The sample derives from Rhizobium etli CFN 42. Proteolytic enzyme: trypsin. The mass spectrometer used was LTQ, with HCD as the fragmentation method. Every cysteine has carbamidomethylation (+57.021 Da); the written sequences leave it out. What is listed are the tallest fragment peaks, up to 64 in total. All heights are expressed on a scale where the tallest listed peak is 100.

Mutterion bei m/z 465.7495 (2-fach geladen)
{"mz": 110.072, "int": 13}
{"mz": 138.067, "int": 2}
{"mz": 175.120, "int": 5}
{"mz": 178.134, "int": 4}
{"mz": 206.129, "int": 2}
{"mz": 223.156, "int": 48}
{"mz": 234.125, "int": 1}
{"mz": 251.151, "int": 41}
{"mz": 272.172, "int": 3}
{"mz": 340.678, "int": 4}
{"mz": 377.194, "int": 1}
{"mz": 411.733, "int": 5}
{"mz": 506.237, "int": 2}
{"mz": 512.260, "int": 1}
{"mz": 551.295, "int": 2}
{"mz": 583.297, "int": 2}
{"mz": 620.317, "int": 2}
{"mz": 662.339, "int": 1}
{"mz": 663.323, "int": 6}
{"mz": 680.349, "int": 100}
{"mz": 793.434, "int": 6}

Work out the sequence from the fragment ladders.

Precursor m/z = 465.7495, charge = 2+, neutral mass = 929.484 Da.

y series, C-terminal residue first, counted from water plus a proton (19.018):
y1 175.120: +156.102 = R
y(n) 512.260: +337.140 = an open gap
y(n) 583.297: +71.037 = A
y(n) 680.349: +97.052 = P
y(n) 793.434: +113.085 = L/I
The last y ion falls 137.06 short of MH+, which corresponds to H

Sequence with mass gaps: HLPA<337.140>R. Mass does not tell L from I, so L stands for either.

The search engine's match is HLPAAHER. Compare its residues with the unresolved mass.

337.140 = AHE (calculated 337.139)
Calculated mass 929.483 Da; observed 929.484 Da.

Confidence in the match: 0.99
What each peak is: 110.07: imm. H, 175.12: y1, 223.16: a2, 251.15: b2, 340.68: y6^2, 377.19: internal PAAH, 506.24: internal PAAHE, 512.26: y4, 583.30: y5, 662.34: y6-H2O, 663.32: y6-NH3, 680.35: y6, 793.43: y7